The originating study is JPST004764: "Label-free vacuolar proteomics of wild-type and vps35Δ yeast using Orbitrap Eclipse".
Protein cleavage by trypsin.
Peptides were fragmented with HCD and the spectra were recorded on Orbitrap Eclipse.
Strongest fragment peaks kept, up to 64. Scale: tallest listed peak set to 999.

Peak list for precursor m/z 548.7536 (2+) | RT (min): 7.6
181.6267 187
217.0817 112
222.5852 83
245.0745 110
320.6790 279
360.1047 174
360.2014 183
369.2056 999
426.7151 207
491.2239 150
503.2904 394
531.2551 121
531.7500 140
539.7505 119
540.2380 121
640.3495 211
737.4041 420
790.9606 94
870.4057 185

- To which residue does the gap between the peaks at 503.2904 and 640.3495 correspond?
  A gap of 137.0591 fits histidine (H), residue mass 137.0589.

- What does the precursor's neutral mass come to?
  1095.493 Da, i.e. (m/z − 1.00728) × 2.

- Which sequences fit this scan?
  DEDPHSQIR
Confidence: 99%

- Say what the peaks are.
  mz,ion
503.29,y4+
640.35,y5+
320.68,y5++
737.40,y6+
369.21,y6++
426.72,y7++
245.07,b2+
360.10,b3+
360.20,y6-H2O++
217.08,a2+
539.75,p-H2O++
540.24,p-NH3++

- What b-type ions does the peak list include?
  b2 and b3.

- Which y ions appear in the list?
  y4, y5, y6 and y7.

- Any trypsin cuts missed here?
  Missed cleavages: none.